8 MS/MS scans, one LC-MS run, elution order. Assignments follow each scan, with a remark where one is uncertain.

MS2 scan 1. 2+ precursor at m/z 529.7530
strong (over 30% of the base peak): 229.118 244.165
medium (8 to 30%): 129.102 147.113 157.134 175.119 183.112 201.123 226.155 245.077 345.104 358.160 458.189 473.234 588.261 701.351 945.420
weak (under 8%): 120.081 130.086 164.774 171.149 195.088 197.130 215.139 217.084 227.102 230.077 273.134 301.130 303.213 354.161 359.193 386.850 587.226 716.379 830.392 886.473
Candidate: IDELN[+0.9840]NDPK
Probability: 0.95
Competing matches: none
Cleavages seen: 8 of 8
Assignments: 129.102 y1-H2O+; 130.086 y1-NH3+; 147.113 y1+; 201.123 a2+; 217.084 internal-DE-CO; 226.155 y2-H2O+; 229.118 b2+; 230.077 internal-N[+0.9840]N; 244.165 y2+; 245.077 internal-DE; 345.104 internal-N[+0.9840]ND; 358.160 b3+; 359.193 y3+; 458.189 internal-LN[+0.9840]ND; 473.234 y4+; 588.261 y5+; 701.351 y6+; 830.392 y7+; 945.420 y8+

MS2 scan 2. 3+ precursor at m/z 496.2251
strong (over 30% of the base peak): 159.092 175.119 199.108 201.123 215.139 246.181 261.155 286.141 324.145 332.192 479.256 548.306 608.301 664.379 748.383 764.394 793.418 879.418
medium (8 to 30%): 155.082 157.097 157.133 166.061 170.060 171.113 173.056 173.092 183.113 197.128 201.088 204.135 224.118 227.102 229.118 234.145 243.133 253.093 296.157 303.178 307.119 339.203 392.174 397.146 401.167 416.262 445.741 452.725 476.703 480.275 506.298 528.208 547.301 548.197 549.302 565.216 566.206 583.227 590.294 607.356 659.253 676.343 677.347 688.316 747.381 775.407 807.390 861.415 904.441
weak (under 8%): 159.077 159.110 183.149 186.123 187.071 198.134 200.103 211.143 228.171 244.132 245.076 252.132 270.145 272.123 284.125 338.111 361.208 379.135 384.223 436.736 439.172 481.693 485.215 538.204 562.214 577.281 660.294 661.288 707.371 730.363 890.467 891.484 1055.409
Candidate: WHDGSPFT[-18.0106]SEDVK
Probability: 0.35
Competing matches: something unlisted 0.65
Assignments: 159.092 immonium W; 228.171 y2-H2O+; 246.181 y2+; 324.145 b2+; 361.208 y3+; 439.172 b3+; 452.725 y8++; 565.216 b5-H2O+; 577.281 y5+; 583.227 b5+; 807.390 y7+; 904.441 y8+

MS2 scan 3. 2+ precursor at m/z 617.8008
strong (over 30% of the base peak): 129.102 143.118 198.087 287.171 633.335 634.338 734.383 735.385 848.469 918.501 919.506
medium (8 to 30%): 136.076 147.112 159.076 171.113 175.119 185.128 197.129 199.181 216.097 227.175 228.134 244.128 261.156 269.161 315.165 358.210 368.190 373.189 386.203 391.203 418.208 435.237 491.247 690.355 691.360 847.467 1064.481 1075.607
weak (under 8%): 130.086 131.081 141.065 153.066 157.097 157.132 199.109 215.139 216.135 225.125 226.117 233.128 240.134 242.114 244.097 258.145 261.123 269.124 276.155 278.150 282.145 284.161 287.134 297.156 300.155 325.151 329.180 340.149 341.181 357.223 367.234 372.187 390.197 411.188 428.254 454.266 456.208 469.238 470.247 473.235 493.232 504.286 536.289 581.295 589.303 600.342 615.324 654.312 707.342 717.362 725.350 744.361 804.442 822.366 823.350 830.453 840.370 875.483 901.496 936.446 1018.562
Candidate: GLE[-18.0106]IDAYSQEK
Probability: 0.50
Competing matches: GLEID[-18.0106]AYSQEK 0.10; something unlisted 0.40
The fragments leave the site open.
Assignments for the first candidate: 129.102 y1-H2O+; 130.086 y1-NH3+; 136.076 immonium Y; 143.118 a2+; 147.112 y1+; 171.113 b2+; 258.145 y2-H2O+; 276.155 y2+; 282.145 b3+; 386.203 y3-H2O+; 473.235 y4-H2O+; 491.247 y4+; 581.295 b6+; 654.312 y5+; 707.342 y6-H2O+; 725.350 y6+; 744.361 b7+; 822.366 y7-H2O+; 823.350 y7-NH3+; 840.370 y7+; 936.446 y8-NH3+; 1064.481 y9+

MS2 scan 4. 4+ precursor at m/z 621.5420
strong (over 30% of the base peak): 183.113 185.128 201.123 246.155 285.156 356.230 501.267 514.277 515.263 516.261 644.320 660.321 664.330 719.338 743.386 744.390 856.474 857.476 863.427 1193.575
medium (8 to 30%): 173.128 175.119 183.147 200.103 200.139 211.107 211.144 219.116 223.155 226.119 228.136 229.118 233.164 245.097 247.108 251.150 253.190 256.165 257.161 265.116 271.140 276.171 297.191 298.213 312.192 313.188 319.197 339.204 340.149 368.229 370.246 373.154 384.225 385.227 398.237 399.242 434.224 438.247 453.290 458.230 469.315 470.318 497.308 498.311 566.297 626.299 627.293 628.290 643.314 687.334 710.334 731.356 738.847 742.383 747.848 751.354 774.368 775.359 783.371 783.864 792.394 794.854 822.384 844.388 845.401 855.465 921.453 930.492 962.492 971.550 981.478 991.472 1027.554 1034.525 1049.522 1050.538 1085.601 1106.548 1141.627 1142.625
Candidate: EVEYFKVDDESDPAKAPEN[+0.9840]ATK
Probability: 0.90
Competing matches: none
Cleavages seen: 9 of 21
Assignments: 201.123 a2+; 211.107 b2-H2O+; 229.118 b2+; 319.197 y3+; 340.149 b3-H2O+; 434.224 y4+; 514.277 y10++; 660.321 y6+; 731.356 y7+; 794.854 y15++; 844.388 y16++; 930.492 y9+; 1027.554 y10+

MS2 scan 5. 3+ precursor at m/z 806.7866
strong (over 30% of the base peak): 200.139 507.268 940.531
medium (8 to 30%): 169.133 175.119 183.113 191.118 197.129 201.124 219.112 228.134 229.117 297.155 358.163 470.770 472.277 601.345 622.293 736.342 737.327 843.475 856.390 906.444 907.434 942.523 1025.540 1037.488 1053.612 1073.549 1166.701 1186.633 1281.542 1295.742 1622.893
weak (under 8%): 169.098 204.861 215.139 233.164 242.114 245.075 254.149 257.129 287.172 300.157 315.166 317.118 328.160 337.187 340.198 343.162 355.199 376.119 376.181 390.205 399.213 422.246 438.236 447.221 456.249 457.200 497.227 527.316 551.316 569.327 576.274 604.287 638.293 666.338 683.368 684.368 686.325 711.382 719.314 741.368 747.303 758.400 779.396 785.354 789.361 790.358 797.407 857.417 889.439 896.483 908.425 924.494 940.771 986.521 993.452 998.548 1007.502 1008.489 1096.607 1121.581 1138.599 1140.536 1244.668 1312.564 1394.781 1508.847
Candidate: NIPVGTTINNVEILPGK[+57.0215]GAQVAR
Probability: 0.70
Competing matches: something unlisted 0.30
Assignments: 175.119 y1+; 200.139 a2+; 228.134 b2+; 254.149 internal-PVG; 328.160 internal-NNV; 340.198 internal-PGK[+57.0215]; 343.162 internal-NVE; 355.199 internal-PVGT; 422.246 y8++; 456.249 y4-NH3+; 457.200 internal-NNVE; 470.770 y9++; 527.316 y10++; 569.327 internal-PVGTTI; 601.345 y6+; 666.338 b7-NH3+; 683.368 b7+; 843.475 y8+; 940.531 y9+; 1007.502 b10-NH3+; 1053.612 y10+; 1166.701 y11+; 1295.742 y12+; 1508.847 y14+; 1622.893 y15+

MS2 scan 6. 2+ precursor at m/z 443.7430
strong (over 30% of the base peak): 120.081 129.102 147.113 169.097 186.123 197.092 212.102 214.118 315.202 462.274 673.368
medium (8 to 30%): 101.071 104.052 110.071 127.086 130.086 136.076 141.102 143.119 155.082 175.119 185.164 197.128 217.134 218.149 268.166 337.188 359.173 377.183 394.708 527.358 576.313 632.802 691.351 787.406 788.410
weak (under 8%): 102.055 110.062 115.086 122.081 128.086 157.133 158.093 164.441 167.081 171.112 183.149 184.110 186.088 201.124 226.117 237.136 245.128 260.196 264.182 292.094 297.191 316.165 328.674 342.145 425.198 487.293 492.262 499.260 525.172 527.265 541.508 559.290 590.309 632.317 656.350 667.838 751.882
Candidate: VNPNFPAK
Probability: 0.99
Competing matches: none
Cleavages seen: 7 of 7
Peptide ends: one end was not made by the enzyme
Assignments: 120.081 immonium F; 129.102 y1-H2O+; 130.086 y1-NH3+; 141.102 internal-PA-CO; 147.113 y1+; 169.097 internal-PA; 186.123 a2+; 197.092 b2-NH3+; 201.124 y2-NH3+; 212.102 internal-NP; 214.118 b2+; 217.134 internal-FP-CO; 218.149 y2+; 245.128 internal-FP; 297.191 y3-H2O+; 315.202 y3+; 316.165 internal-FPA; 328.674 y6-NH3++; 337.188 y6++; 359.173 internal-PNF; 462.274 y4+; 559.290 y5-NH3+; 576.313 y5+; 673.368 y6+; 787.406 y7+

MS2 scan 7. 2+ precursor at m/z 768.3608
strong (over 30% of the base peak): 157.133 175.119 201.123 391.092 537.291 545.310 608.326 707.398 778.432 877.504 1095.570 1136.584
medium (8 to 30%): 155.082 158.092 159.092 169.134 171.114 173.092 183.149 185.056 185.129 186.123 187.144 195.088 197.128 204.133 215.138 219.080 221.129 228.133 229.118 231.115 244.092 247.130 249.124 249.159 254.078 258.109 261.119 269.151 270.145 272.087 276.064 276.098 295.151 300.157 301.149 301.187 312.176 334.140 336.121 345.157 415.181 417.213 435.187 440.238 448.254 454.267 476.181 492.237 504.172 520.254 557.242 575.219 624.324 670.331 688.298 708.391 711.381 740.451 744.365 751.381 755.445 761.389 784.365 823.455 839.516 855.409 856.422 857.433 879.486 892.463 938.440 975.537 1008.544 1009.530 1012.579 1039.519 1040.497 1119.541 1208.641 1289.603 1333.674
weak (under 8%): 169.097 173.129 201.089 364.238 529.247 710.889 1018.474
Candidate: GHNFTLNATFADID
Probability: 0.65
Competing matches: something unlisted 0.35
Assignments: 195.088 b2+; 229.118 y2-H2O+; 247.130 y2+; 415.181 y4-H2O+; 557.242 b5+; 670.331 b6+; 784.365 b7+; 855.409 b8+; 938.440 b9-H2O+; 1289.603 b12+

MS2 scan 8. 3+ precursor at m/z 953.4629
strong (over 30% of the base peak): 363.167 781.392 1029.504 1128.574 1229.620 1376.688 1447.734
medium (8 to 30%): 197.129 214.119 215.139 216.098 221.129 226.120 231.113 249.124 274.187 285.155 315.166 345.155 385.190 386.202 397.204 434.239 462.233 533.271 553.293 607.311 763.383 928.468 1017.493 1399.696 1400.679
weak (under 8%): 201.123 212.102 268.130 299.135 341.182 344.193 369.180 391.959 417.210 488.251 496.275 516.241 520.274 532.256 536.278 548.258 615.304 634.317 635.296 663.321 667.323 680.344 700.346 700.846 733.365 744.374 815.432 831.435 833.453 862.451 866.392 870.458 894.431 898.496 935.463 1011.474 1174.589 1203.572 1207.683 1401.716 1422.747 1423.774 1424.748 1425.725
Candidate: VALTGAEC[+57.0215]SANLDGVPVWSWHAFDVR picked at isotope +1
Probability: 0.90
Competing matches: none
Cleavages seen: 7 of 25
Assignments: 274.187 y2+; 536.278 y4+; 607.311 y5+; 700.346 y11++; 700.846 y11++ 13C; 744.374 y6+; 1017.493 y8+; 1203.572 y9+; 1399.696 y11+

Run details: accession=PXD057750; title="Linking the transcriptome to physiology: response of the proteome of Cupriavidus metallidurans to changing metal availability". The sample under study is from Cupriavidus metallidurans CH34. Digestion protease: trypsin. The instrument in this experiment was Orbitrap Exploris 480; ions were fragmented by HCD.